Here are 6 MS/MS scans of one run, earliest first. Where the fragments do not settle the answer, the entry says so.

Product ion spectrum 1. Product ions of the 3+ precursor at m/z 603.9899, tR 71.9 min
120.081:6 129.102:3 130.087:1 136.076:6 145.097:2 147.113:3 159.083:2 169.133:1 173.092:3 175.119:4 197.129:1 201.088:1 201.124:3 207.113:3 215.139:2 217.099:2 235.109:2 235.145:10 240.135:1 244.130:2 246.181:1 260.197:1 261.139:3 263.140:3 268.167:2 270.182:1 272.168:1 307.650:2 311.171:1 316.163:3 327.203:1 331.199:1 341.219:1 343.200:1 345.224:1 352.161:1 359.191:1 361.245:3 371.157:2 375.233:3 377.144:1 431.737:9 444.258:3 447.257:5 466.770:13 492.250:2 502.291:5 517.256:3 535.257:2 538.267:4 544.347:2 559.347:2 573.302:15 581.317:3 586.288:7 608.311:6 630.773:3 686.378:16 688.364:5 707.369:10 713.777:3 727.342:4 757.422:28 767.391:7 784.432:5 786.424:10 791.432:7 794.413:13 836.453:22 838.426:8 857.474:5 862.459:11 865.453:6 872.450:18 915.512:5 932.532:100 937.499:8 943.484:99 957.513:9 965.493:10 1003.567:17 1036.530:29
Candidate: FSASEATLAPGPHQGLVK
Confidence: 90%
Not ruled out: n/a
Modifications: none; Formula: C81H128N22O25; Calculated mass: 1808.9421 Da; Precursor mass error: +3.2 ppm; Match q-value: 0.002
Annotation:
120.081  imm F
129.102  y1-18
130.087  y1-17
147.113  y1
207.113  a2
217.099  b2-18
235.109  b2
246.181  y2
466.770  y9^2
502.291  y10^2
517.256  int. PGPHQ
544.347  y5
915.512  y9-17
932.532  y9
1003.567  y10
Probably co-isolated: VGIVAWHPTAR/2 at m/z 603.84, with y1 175.119, b3 270.182, y4 444.258, y5 581.317, y6 767.391, y8 937.499

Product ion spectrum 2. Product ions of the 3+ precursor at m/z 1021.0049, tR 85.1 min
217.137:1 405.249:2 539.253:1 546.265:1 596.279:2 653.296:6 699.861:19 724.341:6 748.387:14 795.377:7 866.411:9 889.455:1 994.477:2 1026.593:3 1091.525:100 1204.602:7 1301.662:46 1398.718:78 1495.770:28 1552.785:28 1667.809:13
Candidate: none found
Seems to contain ions of: MLQDGPPPLPQAAAGGGSGYR/2 at m/z 1020.51, with y5 539.253, y6 596.279, y7 653.296, y8 724.341, y9 795.377, y10 866.411, y11 994.477, y12 1091.525, y13 1204.602, y14 1301.662, y15 1398.718, y16 1495.770, y17 1552.785, y18 1667.809

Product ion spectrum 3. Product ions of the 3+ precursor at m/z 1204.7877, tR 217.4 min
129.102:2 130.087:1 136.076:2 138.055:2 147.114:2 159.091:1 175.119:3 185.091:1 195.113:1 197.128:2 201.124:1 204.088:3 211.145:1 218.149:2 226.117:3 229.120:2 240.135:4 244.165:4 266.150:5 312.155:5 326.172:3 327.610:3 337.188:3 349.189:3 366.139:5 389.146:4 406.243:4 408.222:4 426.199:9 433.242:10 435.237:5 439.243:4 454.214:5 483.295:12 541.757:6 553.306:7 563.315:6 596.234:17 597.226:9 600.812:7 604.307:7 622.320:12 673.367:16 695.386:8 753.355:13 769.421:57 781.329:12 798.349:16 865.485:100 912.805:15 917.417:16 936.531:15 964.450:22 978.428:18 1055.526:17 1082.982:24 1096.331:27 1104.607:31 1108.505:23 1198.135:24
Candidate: unassigned

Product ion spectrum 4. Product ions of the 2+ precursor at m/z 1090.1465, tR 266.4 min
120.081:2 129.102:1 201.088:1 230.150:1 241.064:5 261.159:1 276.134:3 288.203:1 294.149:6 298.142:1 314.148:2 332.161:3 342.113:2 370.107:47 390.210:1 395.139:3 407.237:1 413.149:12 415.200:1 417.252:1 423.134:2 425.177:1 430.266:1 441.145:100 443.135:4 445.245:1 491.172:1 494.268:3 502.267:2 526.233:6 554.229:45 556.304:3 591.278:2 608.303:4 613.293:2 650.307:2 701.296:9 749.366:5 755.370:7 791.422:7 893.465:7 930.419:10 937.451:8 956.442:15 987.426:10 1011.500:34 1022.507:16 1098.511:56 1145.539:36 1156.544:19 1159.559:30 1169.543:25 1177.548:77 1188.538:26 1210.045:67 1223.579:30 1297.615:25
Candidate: unassigned

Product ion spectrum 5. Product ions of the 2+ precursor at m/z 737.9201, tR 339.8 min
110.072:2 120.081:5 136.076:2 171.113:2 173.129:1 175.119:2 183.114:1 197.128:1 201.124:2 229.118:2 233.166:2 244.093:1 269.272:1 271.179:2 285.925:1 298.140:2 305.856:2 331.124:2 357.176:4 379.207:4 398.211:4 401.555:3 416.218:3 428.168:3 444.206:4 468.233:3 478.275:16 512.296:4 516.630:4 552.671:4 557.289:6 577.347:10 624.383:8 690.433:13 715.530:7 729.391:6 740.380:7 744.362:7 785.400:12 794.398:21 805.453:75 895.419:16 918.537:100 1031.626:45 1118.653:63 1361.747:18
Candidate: no confident match

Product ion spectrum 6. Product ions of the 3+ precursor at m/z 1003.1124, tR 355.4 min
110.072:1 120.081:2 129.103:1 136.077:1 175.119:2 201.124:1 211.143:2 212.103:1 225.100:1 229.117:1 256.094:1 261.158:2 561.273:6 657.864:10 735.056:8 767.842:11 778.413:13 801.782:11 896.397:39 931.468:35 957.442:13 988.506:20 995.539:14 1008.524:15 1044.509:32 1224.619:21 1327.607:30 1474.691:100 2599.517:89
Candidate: EGSGGGGGM(ox)DDIFSHIFGGGLFGFMGNQSR
Confidence: 60%
Not ruled out: n/a
Annotation:
110.072  imm H
120.081  imm F
175.119  y1
256.094  b3-18
561.273  y5
896.397  y8
1327.607  y13
1474.691  y14

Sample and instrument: Species listed for the study: Homo sapiens and Toxoplasma gondii RH. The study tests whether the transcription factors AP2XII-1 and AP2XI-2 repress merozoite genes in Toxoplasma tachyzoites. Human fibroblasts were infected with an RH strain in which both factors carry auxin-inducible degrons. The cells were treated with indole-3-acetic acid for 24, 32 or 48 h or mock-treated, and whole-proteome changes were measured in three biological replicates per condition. The sample: strain: RH AP2XII-1 mAID / AP2XI-2 mAID; material: infected human foreskin fibroblast cells; genotype: AP2XII-1 and AP2XI-2 conditional double knockdown (auxin-inducible degron); treatment: indole-3-acetic acid (AP2 depletion); time: 48 h; medium: DMEM with 10% fetal bovine serum. Proteins were proteolysed with trypsin. Measured on Q Exactive HF.